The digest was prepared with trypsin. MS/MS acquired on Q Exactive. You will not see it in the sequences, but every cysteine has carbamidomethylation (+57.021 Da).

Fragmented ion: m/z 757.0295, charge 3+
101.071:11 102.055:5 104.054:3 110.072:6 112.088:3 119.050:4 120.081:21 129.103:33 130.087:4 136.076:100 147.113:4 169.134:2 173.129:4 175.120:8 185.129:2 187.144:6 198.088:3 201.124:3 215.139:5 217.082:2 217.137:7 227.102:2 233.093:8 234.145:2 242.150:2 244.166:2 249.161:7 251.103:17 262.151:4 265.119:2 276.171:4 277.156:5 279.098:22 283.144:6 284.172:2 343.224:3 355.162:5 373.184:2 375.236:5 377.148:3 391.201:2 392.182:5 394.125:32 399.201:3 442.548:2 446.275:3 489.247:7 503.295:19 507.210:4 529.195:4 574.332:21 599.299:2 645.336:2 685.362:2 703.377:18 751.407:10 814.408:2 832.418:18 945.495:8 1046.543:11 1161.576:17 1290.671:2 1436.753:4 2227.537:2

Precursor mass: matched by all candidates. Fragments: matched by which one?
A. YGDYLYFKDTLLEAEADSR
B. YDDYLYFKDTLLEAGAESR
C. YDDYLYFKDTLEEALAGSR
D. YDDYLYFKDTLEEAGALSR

D; YDDYLYFKDTLEEAGALSR.

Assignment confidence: 98%
Annotation: {"102.055": "imm(E)", "112.088": "imm(R-NH3)", "120.081": "imm(F)", "136.076": "imm(Y)", "173.129": "internal LS-CO", "175.120": "y1", "185.129": "internal AL", "187.144": "internal TL-CO", "201.124": "internal LS", "215.139": "internal TL", "217.082": "internal DT", "242.150": "internal GAL", "249.161": "internal YL-CO", "251.103": "a2", "262.151": "y2", "276.171": "internal FK", "277.156": "internal YL", "279.098": "b2", "375.236": "y3", "391.201": "internal FKD", "392.182": "internal DYL", "394.125": "b3", "446.275": "y4", "503.295": "y5", "507.210": "internal DDYL", "574.332": "y6", "645.336": "y12(2+)", "685.362": "y7-H2O", "703.377": "y7", "814.408": "y8-H2O", "832.418": "y8", "945.495": "y9", "1046.543": "y10", "1161.576": "y11", "1436.753": "y13"}